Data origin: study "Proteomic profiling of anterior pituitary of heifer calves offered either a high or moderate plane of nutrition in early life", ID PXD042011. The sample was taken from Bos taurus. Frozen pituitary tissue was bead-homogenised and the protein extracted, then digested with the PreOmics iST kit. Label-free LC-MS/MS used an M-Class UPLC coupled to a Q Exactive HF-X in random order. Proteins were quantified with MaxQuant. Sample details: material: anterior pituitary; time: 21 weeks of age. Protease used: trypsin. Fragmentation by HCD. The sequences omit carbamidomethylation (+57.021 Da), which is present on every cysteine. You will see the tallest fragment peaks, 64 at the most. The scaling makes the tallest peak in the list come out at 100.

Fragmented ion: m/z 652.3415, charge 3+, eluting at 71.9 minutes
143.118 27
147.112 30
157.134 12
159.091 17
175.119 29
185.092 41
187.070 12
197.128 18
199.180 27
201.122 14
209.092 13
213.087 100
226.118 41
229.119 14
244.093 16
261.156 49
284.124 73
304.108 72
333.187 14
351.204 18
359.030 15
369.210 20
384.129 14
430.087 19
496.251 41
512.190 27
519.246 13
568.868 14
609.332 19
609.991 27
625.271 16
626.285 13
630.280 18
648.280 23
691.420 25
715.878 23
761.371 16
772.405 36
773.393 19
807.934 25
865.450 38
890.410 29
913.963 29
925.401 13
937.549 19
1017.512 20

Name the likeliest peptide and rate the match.
GAPDAILSRAIEIEEENK
Confidence: firm
Also possible: n/a

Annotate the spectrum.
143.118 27 n/a
147.112 30 y1
157.134 12 n/a
159.091 17 n/a
175.119 29 n/a
185.092 41 n/a
187.070 12 n/a
197.128 18 n/a
199.180 27 n/a
201.122 14 n/a
209.092 13 n/a
213.087 100 n/a
226.118 41 b3
229.119 14 n/a
244.093 16 n/a
261.156 49 y2
284.124 73 int. APD
304.108 72 n/a
333.187 14 n/a
351.204 18 n/a
359.030 15 n/a
369.210 20 n/a
384.129 14 n/a
430.087 19 n/a
496.251 41 n/a
512.190 27 n/a
519.246 13 y4
568.868 14 n/a
609.332 19 n/a
609.991 27 n/a
625.271 16 n/a
626.285 13 n/a
630.280 18 y5-H2O
648.280 23 y5
691.420 25 n/a
715.878 23 y12^2
761.371 16 y6
772.405 36 y13^2
773.393 19 n/a
807.934 25 y14^2
865.450 38 y15^2
890.410 29 y7
913.963 29 y16^2
925.401 13 n/a
937.549 19 n/a
1017.512 20 n/a
Likely also present: DMHQILDAYENKKPFYLYTGR [z=4] - y1 175.12, y3 333.19, y4 496.25, b4 512.19, y5 609.33, b5 625.27